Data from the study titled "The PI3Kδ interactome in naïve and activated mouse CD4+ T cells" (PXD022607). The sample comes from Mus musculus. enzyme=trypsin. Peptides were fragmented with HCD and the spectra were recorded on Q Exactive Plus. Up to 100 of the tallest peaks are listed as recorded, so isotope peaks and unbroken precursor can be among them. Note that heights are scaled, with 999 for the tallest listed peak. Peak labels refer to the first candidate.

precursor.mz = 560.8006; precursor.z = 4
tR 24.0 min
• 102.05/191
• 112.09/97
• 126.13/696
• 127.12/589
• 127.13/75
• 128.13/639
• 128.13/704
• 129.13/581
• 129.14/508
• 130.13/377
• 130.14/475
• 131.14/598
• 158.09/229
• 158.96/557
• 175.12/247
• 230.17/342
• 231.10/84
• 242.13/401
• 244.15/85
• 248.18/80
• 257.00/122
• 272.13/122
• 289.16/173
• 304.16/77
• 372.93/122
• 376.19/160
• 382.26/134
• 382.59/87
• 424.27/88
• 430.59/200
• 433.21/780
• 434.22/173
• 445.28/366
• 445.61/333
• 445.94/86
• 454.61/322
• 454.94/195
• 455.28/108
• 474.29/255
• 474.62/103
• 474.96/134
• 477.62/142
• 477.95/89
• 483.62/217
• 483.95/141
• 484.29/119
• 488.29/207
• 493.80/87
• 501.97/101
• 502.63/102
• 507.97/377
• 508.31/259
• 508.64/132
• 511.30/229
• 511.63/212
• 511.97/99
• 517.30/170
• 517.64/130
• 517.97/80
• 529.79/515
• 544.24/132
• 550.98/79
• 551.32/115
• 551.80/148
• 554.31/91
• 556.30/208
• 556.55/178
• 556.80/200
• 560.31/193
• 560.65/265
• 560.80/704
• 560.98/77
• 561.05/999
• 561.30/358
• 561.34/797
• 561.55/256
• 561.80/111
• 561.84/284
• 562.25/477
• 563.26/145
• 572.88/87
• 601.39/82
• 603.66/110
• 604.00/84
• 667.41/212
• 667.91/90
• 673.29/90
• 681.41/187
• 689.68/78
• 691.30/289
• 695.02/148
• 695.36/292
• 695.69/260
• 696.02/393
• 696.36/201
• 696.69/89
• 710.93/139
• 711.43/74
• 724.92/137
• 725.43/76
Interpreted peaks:
m/z 175.12: y1 +R
m/z 289.16: y3 +GG
m/z 376.19: y4 +S
m/z 433.21: y5 +G
m/z 691.30: y7 +EE
m/z 572.88: b4²⁺
m/z 382.26: b4³⁺
m/z 601.39: b5²⁺ +G
m/z 681.41: b6²⁺ +C(+57.02)
m/z 454.61: b6³⁺
m/z 724.92: b7²⁺ +S
m/z 483.62: b7³⁺
m/z 517.30: b8³⁺ +T
m/z 158.09: y1-NH3
m/z 272.13: y3-NH3
m/z 544.24: y6-H2O
m/z 673.29: y7-H2O
m/z 556.30: parent-H2O⁴⁺
m/z 556.55: parent-NH3⁴⁺
m/z 560.80: parent⁴⁺
m/z 102.05: Imm-E
m/z 112.09: Imm-R-NH3
m/z 230.17: tag ion
m/z 126.13: reporter ion
m/z 127.12: reporter ion
m/z 127.13: reporter ion
m/z 128.13: reporter ion
m/z 128.13: reporter ion
m/z 129.13: reporter ion
m/z 129.14: reporter ion
m/z 130.13: reporter ion
m/z 130.14: reporter ion
m/z 131.14: reporter ion
m/z 382.59: b4³⁺+i
m/z 434.22: y5+i
m/z 454.94: b6³⁺+i
m/z 455.28: b6³⁺+2i
m/z 483.95: b7³⁺+i
m/z 484.29: b7³⁺+2i
m/z 517.64: b8³⁺+i
m/z 517.97: b8³⁺+2i
m/z 556.80: parent-NH3⁴⁺+i
m/z 561.05: parent⁴⁺+i
m/z 561.30: parent⁴⁺+2i
m/z 561.55: parent⁴⁺+3i
m/z 725.43: b7²⁺+i
Proposed peptide: (+229.16)-K(+229.16)K(+229.16)AEGC(+57.02)STEEGSGGR, probability 0.99
Chemical formula: C83[13C]12H161N24[15N]3O32S
Precursor mass error: -4.6 ppm
Share of listed intensity explained: 56%
Bonds covered: 9 of 14
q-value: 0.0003
Neutral mass: 2239.173 Da